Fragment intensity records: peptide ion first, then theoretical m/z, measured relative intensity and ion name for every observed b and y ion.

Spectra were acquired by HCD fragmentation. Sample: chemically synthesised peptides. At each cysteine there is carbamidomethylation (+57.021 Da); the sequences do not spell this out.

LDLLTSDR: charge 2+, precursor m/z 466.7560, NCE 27
175.12 79 y1
229.12 430 b2
239.62 1 y4²⁺
290.15 15 y2
296.16 7 y5²⁺
342.20 366 b3
352.70 35 y6²⁺
377.18 149 y3
455.29 23 b4
478.23 999 y4
556.33 7 b5
591.31 576 y5
704.39 459 y6
819.42 247 y7

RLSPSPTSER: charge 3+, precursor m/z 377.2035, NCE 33
175.12 234 y1
270.19 130 b2
295.15 84 y5²⁺
304.16 42 y2
357.22 999 b3
387.19 4 y7²⁺
391.19 201 y3
454.28 11 b4
492.24 374 y4
541.31 245 b5
589.29 432 y5
676.33 27 y6

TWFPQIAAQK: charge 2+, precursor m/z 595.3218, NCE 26
147.11 12 y1
275.17 11 y2
288.13 857 b2
329.70 2 y6²⁺
346.21 24 y3
378.22 127 y7²⁺
417.25 46 y4
435.20 118 b3
451.76 215 y8²⁺
530.33 32 y5
532.26 2 b4
544.80 8 y9²⁺
658.39 33 y6
755.44 999 y7
773.40 6 b6
844.44 2 b7
902.51 707 y8
915.47 2 b8
1043.53 2 b9
1088.59 2 y9

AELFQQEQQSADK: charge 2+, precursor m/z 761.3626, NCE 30
147.11 99 y1
201.09 999 b2
262.14 200 y2
314.17 880 b3
333.18 154 y3
420.21 397 y4
461.24 143 b4
467.22 7 y8²⁺
531.25 210 y9²⁺
548.27 223 y5
589.30 72 b5
604.78 171 y10²⁺
661.32 125 y11²⁺
676.33 251 y6
717.36 56 b6
805.37 505 y7
846.40 54 b7
933.43 723 y8
974.46 17 b8
1061.49 651 y9
1102.52 22 b9
1189.55 17 b10
1208.55 521 y10
1321.64 127 y11

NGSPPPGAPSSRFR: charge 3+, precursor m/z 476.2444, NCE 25
172.07 102 b2
175.12 15 y1
259.10 87 b3
375.21 5 y6²⁺
439.24 6 y8²⁺
487.76 209 y9²⁺
536.29 366 y10²⁺
584.81 999 y11²⁺
628.33 88 y12²⁺
656.84 53 y13²⁺
749.41 6 y6
974.52 17 y9